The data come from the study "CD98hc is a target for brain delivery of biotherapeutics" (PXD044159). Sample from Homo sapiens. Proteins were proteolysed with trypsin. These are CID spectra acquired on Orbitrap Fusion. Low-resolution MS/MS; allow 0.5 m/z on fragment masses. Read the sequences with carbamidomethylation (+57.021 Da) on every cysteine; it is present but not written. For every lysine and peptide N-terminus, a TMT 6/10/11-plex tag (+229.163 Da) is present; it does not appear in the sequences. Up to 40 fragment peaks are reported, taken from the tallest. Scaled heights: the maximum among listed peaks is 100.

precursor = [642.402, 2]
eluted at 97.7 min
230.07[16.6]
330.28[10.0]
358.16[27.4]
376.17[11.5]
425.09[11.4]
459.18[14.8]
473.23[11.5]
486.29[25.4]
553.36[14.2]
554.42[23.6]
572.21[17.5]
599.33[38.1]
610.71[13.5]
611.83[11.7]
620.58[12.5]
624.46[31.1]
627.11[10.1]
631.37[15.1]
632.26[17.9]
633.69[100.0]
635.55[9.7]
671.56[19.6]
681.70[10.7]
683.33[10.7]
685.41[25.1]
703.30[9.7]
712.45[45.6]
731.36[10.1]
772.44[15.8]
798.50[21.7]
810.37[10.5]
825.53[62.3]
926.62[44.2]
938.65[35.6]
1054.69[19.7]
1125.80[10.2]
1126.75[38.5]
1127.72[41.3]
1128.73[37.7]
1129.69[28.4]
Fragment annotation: 230.07 y4²⁺ | 330.28 a1 | 358.16 b1 | 459.18 y4 | 486.29 b2 | 572.21 y5 | 599.33 b3 | 633.69 parent-H2O²⁺ | 685.41 y6 | 712.45 b4 | 798.50 y7 | 825.53 b5 | 926.62 y8 | 938.65 b6
Hits:
- QQLLLLNGR (firm)
Mods: only the fixed ones
Elemental formula: C54[13C]4H103N16[15N]O15
Theoretical neutral mass: 1282.7924 Da
Explained intensity: 51%
Cleavages seen: 6 of 8
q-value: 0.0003
Stretches of unproven order: N7-R9